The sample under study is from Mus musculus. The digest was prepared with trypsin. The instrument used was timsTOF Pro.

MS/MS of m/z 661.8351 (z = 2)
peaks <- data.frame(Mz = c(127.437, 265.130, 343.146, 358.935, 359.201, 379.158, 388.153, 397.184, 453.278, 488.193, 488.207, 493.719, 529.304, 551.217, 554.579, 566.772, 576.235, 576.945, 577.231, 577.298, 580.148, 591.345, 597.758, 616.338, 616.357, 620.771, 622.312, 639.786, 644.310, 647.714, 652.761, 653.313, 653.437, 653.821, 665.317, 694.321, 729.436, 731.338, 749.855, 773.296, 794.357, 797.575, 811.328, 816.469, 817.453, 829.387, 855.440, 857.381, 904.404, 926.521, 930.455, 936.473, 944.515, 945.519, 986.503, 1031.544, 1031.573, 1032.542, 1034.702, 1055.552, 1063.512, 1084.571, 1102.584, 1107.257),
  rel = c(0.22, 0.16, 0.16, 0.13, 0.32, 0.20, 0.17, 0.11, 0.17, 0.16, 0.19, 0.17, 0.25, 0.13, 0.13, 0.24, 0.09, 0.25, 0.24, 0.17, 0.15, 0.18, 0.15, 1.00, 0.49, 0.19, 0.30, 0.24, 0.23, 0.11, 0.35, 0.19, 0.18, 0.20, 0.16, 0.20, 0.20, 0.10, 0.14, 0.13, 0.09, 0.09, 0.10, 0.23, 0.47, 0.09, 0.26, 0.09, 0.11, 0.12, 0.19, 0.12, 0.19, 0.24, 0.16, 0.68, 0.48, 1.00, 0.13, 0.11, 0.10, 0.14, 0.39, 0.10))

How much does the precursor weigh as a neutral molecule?
1321.656 Da, found by subtracting 1.00728 from the m/z and multiplying the difference by 2.

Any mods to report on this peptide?
Yes, report carbamidomethylation on the N-terminus.

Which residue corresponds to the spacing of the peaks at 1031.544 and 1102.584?
It works out to 71.040, which fits alanine (A) (residue mass 71.037).

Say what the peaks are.
359.20	y3
379.16	b3
529.30	y5
576.24	b5-H2O
577.23	b5-NH3
616.34	y6
653.31	precursor-NH3++
729.44	y7
794.36	b7
816.47	y8
926.52	y9-H2O
944.52	y9
1031.54	y10
1084.57	y11-H2O
1102.58	y11

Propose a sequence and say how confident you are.
(+57.02)-YASQSISGIPSR
Posterior probability: 85%

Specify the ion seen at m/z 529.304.
m/z 529.304 is labelled y5, which refers to the last 5 residues (GIPSR), charge 1+.

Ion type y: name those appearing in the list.
y3, y5, y6, y7, y8, y9, y10 and y11.

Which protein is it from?
Anti-HIV-1 reverse transcriptase single-chain variable (Igkv5-39, Q65ZI1), residues 51 to 62 (not unique: other genes encoding it, 3).